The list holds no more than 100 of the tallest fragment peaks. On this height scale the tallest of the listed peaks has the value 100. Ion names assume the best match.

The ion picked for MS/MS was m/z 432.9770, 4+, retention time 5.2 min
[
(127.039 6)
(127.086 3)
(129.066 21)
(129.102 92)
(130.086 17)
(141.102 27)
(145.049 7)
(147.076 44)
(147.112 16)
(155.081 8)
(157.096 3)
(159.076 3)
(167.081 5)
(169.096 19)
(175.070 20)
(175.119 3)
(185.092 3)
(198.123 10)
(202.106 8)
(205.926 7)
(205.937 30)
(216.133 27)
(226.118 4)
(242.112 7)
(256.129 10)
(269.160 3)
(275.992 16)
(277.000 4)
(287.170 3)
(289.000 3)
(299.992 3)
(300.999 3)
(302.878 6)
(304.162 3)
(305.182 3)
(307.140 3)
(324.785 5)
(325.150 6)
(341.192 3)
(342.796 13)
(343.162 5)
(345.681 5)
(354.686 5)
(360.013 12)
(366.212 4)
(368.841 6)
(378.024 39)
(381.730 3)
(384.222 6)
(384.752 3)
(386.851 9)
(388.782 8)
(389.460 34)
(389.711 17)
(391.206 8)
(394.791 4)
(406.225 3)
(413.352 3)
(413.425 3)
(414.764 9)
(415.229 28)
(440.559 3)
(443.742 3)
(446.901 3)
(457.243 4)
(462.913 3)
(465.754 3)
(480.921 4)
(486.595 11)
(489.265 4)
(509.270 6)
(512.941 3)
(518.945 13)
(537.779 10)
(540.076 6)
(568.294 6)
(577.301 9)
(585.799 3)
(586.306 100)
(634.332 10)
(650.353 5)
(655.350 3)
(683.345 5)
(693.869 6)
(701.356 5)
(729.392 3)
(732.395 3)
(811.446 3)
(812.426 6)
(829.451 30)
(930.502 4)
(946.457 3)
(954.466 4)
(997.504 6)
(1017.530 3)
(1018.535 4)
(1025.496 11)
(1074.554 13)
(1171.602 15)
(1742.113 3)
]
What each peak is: 147.11 y1; 305.18 y3; 489.27 y5; 732.40 y7; 829.45 y8; 415.23 y8++; 930.50 y9; 465.75 y9++; 1017.53 y10; 509.27 y10++; 1074.55 y11; 537.78 y11++; 1171.60 y12; 586.31 y12++; 391.21 y12+++; 650.35 y13++; 693.87 y14++; 462.91 y14+++; 729.39 y15++; 486.60 y15+++; 518.95 y16+++; 389.46 y16++++; 175.07 b2; 343.16 b4; 655.35 b7; 997.50 b11; 129.10 y1-H2O; 130.09 y1-NH3; 287.17 y3-H2O; 811.45 y8-H2O; 812.43 y8-NH3; 406.23 y8-H2O++; 457.24 y9-NH3++; 577.30 y12-H2O++; 325.15 b4-H2O; 147.08 a2; 127.09 int(PG-CO); 141.10 int(PA-CO); 155.08 int(PG); 157.10 int(SP-CO); 159.08 int(AS); 167.08 int(SP-H2O); 169.10 int(PA); 185.09 int(SP); 198.12 int(SK-H2O); 216.13 int(SK); 242.11 int(PGS); 256.13 int(SPA); 341.19 int(PSR); 384.22 int(PASK); 389.71 y16++++ isotope; 1018.54 y10 isotope
Top hit: SSPASKPGSTPSRPSSAK (confidence 0.99)
Mods: none
Explained intensity: 68%
Source protein: Microtubule-associated protein RP/EB family member 2 (Mapre2, Q8R001)
Protein's organism: Mus musculus
Order not fixed by the main ion series: S12-R13, P14-S15, S16-A17

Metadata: Material from Mus musculus was analysed. Digest: trypsin. MS instrument: Q Exactive | fragmentation: HCD.